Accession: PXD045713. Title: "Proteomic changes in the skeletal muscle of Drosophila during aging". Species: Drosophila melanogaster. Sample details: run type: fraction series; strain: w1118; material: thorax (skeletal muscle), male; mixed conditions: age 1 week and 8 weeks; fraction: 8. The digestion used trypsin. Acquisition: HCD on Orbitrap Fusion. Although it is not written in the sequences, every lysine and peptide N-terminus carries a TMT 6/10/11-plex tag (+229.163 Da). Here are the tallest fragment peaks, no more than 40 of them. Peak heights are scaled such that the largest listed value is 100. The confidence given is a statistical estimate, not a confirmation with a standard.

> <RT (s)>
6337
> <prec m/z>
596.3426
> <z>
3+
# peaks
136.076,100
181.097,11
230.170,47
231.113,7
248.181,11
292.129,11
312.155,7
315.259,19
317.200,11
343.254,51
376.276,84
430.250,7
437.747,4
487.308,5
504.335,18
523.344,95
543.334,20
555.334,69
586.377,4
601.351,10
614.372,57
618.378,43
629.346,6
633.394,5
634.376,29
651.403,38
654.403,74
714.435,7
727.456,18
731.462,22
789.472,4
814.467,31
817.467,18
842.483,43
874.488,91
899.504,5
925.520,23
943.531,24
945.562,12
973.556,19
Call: IPDVYGVYQFK (99%)
Modifications: only the fixed ones | Cleavages seen: 9 of 10 | From protein: Dolichyl-diphosphooligosaccharide--protein glycosyltransferase 48 kDa subunit (Ost48, Q24319) | Species: Drosophila melanogaster | Residues whose order the peaks leave open: P2-D3
Peak annotations:
- immonium Y, 136.076
- tag ion, 230.170
- internal YQ, 292.129
- internal PDV, 312.155
- a1, 315.259
- b1, 343.254
- y1, 376.276
- y2, 523.344
- b3, 555.334
- y3-18, 633.394
- y3-17, 634.376
- y3, 651.403
- b4, 654.403
- a5, 789.472
- y4, 814.467
- b5, 817.467
- b6, 874.488
- a7, 945.562
- b7, 973.556